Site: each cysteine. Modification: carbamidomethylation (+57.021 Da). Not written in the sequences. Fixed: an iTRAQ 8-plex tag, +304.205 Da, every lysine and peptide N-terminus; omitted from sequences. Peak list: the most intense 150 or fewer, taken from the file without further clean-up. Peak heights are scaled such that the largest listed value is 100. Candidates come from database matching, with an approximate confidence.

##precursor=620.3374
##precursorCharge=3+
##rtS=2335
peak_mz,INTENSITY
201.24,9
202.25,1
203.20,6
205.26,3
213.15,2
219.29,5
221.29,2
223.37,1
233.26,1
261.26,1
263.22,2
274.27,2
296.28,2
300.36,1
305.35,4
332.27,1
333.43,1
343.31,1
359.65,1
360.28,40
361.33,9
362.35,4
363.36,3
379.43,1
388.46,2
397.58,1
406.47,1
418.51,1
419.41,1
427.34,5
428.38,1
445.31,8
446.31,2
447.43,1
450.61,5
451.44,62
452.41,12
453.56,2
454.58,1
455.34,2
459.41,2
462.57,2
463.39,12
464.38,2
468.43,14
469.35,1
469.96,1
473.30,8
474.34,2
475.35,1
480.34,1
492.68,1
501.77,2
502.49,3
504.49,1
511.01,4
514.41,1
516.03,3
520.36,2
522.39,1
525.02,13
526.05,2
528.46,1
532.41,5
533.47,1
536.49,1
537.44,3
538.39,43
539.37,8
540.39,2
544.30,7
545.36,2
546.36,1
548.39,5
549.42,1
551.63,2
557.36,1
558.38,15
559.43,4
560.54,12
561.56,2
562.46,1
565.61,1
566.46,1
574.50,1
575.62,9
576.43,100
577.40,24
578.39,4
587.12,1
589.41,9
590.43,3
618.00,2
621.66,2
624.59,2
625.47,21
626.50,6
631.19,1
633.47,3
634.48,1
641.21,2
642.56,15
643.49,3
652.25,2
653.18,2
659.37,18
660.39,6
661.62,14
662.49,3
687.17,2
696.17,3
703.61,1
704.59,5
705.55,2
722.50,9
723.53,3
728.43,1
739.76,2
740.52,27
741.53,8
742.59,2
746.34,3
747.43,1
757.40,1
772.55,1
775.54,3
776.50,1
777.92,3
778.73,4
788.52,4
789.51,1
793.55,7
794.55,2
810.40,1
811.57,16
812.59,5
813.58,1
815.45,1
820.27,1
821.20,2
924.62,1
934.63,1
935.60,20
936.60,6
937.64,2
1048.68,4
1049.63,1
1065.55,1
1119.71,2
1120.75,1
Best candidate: GTIPDM(+15.99)IADSSK, 0.99
Modifications: oxidation on M6
Elemental formula: C65[13C]14H135N19[15N]2O27S
Mass error: -3.4 ppm
Matched intensity: 60%
Protein: NEDD8-activating enzyme E1 regulatory subunit (Nae1, A1L122)
Precursor neutral mass: 1857.990 Da
Order not fixed by the main ion series: G1-T2, P4-D5
Peak assignments:
* 576.43 = b3
* 451.44 = y1
* 538.39 = y2
* 740.52 = y4
* 577.40 = b3 iso1
* 625.47 = y3
* 935.60 = b6
* 811.57 = y5
* 558.38 = b3-H2O
* 642.56 = y9^2
* 661.62 = b10^2
* 468.43 = b6^2
* 525.02 = b7^2
* 463.39 = b2
* 452.41 = y1 iso1
* 560.54 = b8^2
* 722.50 = y4-H2O
* 741.53 = y4 iso1
* 539.37 = y2 iso1
* 445.31 = b2-H2O
* 793.55 = y5-H2O
* 936.60 = b6 iso1
* 626.50 = y3 iso1
* 812.59 = y5 iso1
* 788.52 = b5
* 559.43 = b3-H2O iso1
* 1048.68 = b7
* 618.00 = b9^2
* 446.31 = b2-H2O iso1
* 464.38 = b2 iso1
* 1049.63 = b7 iso1
* 789.51 = b5 iso1

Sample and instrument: The origin of the sample is Rattus rattus. Recorded for this sample: material: INS-1E insulinoma cells; strain: INS-1E. The digest was prepared with trypsin. Instrument and fragmentation method: LTQ Orbitrap Velos, CID. Expect fragment mass errors of up to 0.5 m/z.